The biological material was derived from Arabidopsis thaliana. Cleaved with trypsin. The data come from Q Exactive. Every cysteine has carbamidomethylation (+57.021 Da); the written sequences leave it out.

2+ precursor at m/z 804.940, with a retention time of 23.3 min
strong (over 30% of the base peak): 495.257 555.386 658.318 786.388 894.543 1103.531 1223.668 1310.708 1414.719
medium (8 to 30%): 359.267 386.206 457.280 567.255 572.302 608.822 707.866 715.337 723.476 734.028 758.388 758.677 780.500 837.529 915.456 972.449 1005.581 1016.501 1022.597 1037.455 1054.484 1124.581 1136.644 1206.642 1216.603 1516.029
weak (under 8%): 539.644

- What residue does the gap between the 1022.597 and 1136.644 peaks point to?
  Gap of 114.047 observed, consistent with residue mass 114.043 for asparagine (N).

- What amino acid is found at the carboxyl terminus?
  K = lysine.

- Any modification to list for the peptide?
  Modifications to report: none.

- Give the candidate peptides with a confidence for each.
  ANISSNQGGGPAPVLVK (confidence 0.99)

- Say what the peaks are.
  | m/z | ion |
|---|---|
| 359.267 | y3+ |
| 555.386 | y5+ |
| 723.476 | y7+ |
| 780.500 | y8+ |
| 837.529 | y9+ |
| 894.543 | y10+ |
| 1022.597 | y11+ |
| 1136.644 | y12+ |
| 1223.668 | y13+ |
| 1310.708 | y14+ |
| 386.206 | b4+ |
| 715.337 | b7+ |
| 1054.484 | b12+ |
| 1005.581 | y11-NH3+ |
| 1206.642 | y13-NH3+ |
| 1037.455 | b12-NH3+ |

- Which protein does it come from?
  Eukaryotic translation initiation factor isoform 4G-1 (EIF(ISO)4G1, Q93ZT6), residues 181 to 197; it is shared, with other genes numbering 1.